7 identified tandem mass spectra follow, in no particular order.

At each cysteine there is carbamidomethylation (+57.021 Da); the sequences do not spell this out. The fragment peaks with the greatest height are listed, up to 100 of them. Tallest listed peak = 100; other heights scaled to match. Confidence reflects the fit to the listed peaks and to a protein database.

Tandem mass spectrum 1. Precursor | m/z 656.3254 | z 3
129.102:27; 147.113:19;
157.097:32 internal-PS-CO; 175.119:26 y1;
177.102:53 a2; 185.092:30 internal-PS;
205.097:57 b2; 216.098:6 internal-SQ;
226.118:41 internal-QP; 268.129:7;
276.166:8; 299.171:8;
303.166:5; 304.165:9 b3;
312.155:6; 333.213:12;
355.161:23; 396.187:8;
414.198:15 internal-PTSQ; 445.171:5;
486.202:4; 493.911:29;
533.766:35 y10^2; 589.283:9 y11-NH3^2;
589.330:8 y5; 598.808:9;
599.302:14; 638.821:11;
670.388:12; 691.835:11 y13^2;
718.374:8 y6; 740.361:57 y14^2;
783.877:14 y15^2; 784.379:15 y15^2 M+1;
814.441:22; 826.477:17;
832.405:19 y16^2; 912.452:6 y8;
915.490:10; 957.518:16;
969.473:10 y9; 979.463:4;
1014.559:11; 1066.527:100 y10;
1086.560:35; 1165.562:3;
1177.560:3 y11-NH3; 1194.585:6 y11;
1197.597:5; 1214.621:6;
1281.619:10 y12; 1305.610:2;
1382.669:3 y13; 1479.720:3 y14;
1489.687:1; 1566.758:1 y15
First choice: GFVPSPTSQPGGHESLVDR
Confidence: almost certain, 99%
Could also be: none
Precursor error: -0.0 ppm | Backbone bonds with an ion: 13 of 18 | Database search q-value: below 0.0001 | Taxon: Homo sapiens | Precursor neutral mass: 1965.954 Da | Order not fixed by the main ion series: G1-F2, G12-H13, S15-D18

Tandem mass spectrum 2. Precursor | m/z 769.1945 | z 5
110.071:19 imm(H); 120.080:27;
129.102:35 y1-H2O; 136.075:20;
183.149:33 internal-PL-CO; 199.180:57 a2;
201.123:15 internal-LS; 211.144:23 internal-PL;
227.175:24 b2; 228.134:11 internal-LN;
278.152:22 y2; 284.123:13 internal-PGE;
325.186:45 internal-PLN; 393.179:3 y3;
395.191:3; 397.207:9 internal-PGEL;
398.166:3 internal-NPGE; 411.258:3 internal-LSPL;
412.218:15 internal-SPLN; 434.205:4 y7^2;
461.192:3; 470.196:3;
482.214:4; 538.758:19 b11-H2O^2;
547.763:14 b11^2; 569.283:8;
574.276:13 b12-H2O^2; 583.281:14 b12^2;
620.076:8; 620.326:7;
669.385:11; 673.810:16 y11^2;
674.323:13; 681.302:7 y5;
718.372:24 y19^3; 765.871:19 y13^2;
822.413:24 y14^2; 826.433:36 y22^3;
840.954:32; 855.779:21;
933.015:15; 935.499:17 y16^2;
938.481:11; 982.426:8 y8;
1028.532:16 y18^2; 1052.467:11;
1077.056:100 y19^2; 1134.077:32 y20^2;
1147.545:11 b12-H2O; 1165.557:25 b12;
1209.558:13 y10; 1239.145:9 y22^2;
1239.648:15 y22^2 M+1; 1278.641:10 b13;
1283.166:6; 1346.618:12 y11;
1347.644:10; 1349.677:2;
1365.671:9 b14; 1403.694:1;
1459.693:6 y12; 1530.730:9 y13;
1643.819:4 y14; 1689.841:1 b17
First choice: LLGTQHGEGNSALSPLNPGELLIALHNIDSVKCDMK
Confidence: almost certain, 99%
Could also be: none
Precursor error: -3.7 ppm | Backbone bonds with an ion: 19 of 35 | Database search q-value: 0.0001 | Taxon: Homo sapiens | Precursor neutral mass: 3840.936 Da | Order not fixed by the main ion series: G3-S11, P15-L16, G19-E20, N27-I28, S30-V31, K32-C33, M35-K36

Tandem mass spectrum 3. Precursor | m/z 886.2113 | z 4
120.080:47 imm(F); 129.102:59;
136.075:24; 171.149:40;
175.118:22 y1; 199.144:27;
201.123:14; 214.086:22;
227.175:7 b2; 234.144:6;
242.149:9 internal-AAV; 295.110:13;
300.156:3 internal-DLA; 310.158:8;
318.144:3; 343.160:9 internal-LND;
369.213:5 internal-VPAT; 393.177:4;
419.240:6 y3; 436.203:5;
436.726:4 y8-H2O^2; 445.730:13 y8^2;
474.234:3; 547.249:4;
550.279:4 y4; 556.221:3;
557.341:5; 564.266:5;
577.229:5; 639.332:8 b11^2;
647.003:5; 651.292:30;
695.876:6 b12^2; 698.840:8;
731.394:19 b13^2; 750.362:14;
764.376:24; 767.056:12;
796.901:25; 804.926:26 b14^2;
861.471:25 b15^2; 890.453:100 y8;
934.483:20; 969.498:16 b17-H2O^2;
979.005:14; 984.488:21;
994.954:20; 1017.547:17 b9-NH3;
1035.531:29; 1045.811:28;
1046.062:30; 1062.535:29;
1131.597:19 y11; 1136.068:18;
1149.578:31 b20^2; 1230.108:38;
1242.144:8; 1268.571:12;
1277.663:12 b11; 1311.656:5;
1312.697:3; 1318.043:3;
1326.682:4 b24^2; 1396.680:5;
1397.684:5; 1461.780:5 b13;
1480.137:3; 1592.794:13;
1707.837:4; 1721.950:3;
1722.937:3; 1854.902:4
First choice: LLEQGLRHSQDLAFLSM(ox)LNDIAAVPATAMPFR
Confidence: highly likely, 90%
Could also be: none
Precursor error: -1.7 ppm | Backbone bonds with an ion: 12 of 31 | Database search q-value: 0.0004 | Taxon: Homo sapiens | Precursor neutral mass: 3540.816 Da | Order not fixed by the main ion series: E3-D11, S16-D20, A22-V24, P25-A28, P30-F31

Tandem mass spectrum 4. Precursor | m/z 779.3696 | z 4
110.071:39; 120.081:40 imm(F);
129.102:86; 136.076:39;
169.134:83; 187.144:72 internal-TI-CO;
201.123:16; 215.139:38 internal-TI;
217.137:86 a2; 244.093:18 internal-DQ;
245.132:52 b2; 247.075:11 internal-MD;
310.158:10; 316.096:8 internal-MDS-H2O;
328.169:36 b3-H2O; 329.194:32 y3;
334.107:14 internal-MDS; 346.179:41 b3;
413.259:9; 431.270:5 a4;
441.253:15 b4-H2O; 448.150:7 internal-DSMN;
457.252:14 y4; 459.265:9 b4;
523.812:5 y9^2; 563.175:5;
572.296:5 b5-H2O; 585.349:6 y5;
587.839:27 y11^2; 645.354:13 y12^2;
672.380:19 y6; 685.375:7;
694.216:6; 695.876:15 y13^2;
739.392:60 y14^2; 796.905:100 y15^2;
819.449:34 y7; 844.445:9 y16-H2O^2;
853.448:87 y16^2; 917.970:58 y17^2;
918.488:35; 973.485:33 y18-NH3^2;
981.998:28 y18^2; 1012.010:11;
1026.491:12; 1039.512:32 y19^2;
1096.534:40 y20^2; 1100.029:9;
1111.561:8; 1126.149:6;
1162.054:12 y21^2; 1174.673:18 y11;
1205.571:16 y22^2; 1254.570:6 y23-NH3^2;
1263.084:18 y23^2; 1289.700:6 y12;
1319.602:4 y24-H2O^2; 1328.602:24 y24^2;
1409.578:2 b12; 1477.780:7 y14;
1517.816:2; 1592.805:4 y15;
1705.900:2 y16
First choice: LMTIMDSMNDQELDSTDGAKVFSKQPGR
Confidence: almost certain, 99%
Could also be: none
Precursor error: +0.8 ppm | Backbone bonds with an ion: 22 of 27 | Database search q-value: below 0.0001 | Taxon: Homo sapiens | Precursor neutral mass: 3113.449 Da | Order not fixed by the main ion series: L1-M2, G18-A19, K20-V21, P26-R28

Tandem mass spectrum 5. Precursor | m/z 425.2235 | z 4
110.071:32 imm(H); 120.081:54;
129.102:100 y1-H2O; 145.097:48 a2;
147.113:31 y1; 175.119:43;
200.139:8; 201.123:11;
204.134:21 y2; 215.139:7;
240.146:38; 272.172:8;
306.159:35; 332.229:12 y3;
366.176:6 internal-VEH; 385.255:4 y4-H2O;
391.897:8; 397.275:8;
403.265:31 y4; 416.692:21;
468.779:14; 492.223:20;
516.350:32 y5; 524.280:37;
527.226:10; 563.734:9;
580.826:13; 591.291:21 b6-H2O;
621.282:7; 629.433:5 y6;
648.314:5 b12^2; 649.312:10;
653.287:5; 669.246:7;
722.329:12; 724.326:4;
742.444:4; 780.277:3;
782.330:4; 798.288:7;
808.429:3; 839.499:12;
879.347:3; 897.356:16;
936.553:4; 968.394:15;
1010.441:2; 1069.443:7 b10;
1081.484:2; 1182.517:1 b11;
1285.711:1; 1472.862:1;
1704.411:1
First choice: TAVEHATDEDILAKGK
Confidence: highly likely, 90%
Could also be: none
Precursor error: +1.0 ppm | Backbone bonds with an ion: 6 of 15 | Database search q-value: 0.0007 | Taxon: Homo sapiens | Precursor neutral mass: 1696.865 Da | Order not fixed by the main ion series: T1-D10

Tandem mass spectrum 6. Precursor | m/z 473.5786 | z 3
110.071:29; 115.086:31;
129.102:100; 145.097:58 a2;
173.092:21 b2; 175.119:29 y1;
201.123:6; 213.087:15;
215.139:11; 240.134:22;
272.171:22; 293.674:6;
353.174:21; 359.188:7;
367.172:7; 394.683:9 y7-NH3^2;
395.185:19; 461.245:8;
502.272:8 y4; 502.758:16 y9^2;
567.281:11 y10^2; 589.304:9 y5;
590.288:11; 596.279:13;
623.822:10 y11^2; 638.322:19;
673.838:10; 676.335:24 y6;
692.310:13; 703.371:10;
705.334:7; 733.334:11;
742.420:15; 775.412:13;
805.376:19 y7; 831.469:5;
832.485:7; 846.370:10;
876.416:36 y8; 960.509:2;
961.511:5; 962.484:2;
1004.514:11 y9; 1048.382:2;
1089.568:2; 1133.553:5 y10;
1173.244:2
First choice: TAIEKAESSNNVR
Confidence: almost certain, 99%
Could also be: none
Precursor error: -1.5 ppm | Backbone bonds with an ion: 9 of 12 | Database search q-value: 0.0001 | Taxon: Homo sapiens | Precursor neutral mass: 1417.714 Da | Order not fixed by the main ion series: T1-A2, N10-V12

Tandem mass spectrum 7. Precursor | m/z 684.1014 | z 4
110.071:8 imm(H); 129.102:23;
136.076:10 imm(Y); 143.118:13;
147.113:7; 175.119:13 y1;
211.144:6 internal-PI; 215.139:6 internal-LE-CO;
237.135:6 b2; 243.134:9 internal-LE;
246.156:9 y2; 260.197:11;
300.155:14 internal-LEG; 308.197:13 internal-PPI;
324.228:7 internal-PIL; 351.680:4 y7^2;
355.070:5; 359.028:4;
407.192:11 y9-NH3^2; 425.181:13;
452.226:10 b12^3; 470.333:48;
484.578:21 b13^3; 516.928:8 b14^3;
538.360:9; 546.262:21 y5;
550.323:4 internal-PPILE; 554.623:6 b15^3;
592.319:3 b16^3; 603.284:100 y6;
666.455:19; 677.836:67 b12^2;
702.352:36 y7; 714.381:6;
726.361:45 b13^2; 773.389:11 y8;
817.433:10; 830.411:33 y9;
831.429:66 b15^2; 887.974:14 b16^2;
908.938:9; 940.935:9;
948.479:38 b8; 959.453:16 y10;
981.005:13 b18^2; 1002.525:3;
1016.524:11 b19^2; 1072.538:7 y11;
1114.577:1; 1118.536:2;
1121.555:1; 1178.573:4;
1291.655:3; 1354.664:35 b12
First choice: VHYARPSHPPPDPPILEGAVGGNEAR
Confidence: almost certain, 99%
Could also be: none
Precursor error: -0.7 ppm | Backbone bonds with an ion: 14 of 25 | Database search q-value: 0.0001 | Taxon: Homo sapiens | Precursor neutral mass: 2732.376 Da | Order not fixed by the main ion series: V1-H2, Y3-H8, P9-D12, G22-E24

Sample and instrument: Organism(s): Homo sapiens. The enzyme used for digestion was trypsin. Which fragmentation method? HCD.